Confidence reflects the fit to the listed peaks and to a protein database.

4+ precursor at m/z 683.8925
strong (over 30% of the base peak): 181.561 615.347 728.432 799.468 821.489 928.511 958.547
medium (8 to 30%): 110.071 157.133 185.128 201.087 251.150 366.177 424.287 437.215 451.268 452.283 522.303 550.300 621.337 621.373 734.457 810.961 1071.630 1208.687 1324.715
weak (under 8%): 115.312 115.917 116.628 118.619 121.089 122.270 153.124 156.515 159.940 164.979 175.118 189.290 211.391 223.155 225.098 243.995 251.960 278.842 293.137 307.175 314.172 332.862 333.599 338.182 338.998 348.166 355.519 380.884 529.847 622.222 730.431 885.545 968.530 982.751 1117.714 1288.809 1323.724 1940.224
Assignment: (tmtpro)-FYLAELALALDHLHSLGIIYR (0.99)
Calculated monoisotopic mass: 2731.5386 Da | Precursor error: +0.8 ppm | Cleavages seen: 16 of 20 | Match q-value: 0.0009 | Neutral mass: 2731.541 Da
Explained peaks: 110.071 = imm(H); 157.133 = internal LA-CO; 175.118 = y1; 185.128 = internal LA; 201.087 = internal AE; 223.155 = internal HL-CO; 225.098 = internal HS; 251.150 = internal HL; 314.172 = internal LAE; 338.182 = y2; 366.177 = internal LDH; 424.287 = a1; 437.215 = internal ALDH; 451.268 = y3; 452.283 = b1; 615.347 = b2; 621.373 = y5; 728.432 = b3; 734.457 = y6; 799.468 = b4; 810.961 = y14(2+); 821.489 = y7; 928.511 = b5; 958.547 = y8; 1071.630 = y9; 1208.687 = y10; 1323.724 = y11

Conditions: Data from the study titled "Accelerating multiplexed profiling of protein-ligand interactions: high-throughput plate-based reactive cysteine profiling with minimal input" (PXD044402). Species of origin: Homo sapiens. HEK293T lysate (10–20 µg) treated with compounds (50 µM, 1 h), DBIA probe labelling, SP3 one-pot digestion (Lys-C/trypsin), TMT 18-plex labelling, streptavidin enrichment of probe-labelled cysteine peptides, fractionation, Orbitrap Eclipse LC-MS/MS. The sample: strain: HEK293T; material: cell lysate; extract: DBIA-labelled cysteine peptides, streptavidin enrichment. Proteolysis: trypsin. Instrument: Orbitrap Eclipse (fragmentation by HCD).